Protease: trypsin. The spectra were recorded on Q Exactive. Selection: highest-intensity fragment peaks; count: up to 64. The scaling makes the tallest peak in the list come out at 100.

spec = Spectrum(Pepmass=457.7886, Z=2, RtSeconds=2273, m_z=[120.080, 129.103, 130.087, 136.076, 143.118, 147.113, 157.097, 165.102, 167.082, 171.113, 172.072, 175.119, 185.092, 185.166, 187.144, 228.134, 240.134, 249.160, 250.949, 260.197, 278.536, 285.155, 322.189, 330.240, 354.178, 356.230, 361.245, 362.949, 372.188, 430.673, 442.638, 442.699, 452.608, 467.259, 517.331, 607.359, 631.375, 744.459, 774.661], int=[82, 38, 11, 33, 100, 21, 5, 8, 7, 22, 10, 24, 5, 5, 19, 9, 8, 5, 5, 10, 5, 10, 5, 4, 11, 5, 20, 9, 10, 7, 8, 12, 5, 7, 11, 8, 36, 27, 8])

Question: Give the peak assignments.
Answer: y(1)-H2O 129.103, y(1)-NH3 130.087, a(2) 143.118, y(1) 147.113, internal GV 157.097, b(2) 171.113, internal NG 172.072, internal IN 228.134, y(2) 260.197, internal ING 285.155, y(3) 361.245, internal NGVT 372.188, y(5) 517.331, y(6) 631.375, y(7) 744.459

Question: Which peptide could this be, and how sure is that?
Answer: AVINGVTIK - 99%

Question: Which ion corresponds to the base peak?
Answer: It is a(2) at m/z 143.118: the first 2 residues (AV), charge 1+, minus CO.

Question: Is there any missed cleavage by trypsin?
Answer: It has none.

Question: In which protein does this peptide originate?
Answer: Pyruvate, phosphate dikinase (HMPREF9195_01616, A0AA87NSD1, Treponema medium), residues 467 to 475.

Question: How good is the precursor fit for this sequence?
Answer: The computed m/z is 457.7871; the error is therefore +3.3 ppm.